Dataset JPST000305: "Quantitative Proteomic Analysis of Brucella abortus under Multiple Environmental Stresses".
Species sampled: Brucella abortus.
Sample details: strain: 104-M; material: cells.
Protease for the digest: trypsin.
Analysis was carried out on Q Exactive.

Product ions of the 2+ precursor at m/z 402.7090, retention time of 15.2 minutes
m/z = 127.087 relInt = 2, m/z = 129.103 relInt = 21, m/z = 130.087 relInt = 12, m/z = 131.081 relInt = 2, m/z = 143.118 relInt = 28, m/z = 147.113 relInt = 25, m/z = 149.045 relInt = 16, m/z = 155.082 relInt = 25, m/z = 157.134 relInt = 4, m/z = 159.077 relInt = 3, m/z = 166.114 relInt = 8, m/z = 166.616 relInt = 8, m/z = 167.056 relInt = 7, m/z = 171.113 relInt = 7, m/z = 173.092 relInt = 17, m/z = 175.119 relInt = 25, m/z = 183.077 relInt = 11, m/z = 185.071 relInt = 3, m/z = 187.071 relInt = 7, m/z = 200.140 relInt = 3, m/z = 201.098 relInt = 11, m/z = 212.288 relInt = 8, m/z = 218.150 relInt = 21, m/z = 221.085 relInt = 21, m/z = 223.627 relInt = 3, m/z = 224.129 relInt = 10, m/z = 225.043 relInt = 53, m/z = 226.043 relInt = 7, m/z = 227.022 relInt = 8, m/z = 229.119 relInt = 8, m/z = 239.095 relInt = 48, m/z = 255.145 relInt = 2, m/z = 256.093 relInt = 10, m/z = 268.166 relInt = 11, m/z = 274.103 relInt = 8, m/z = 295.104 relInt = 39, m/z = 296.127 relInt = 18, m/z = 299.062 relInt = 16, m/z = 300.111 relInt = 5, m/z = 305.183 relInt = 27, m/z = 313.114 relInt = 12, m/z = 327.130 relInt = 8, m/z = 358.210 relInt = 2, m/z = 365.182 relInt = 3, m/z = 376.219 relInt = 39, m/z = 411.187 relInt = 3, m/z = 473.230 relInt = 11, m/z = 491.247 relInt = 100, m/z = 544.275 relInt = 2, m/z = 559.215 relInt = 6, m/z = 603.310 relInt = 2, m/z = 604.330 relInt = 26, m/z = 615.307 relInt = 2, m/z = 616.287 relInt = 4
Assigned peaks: 147.113 is y1+ | 218.150 is y2+ | 305.183 is y3+ | 376.219 is y4+ | 491.247 is y5+ | 604.330 is y6+ | 129.103 is y1-H2O+ | 130.087 is y1-NH3+ | 200.140 is y2-H2O+ | 358.210 is y4-H2O+ | 183.077 is b2-H2O+ | 411.187 is b4-H2O+ | 173.092 is a2+ | 256.093 is internal DAS-H2O | 274.103 is internal DAS
Best match: EAIDASAK (firm)
Calculated monoisotopic mass: 803.4025 Da | Precursor mass error: +1.2 ppm | Share of listed intensity explained: 41% | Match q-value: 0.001 | Precursor neutral mass: 803.403 Da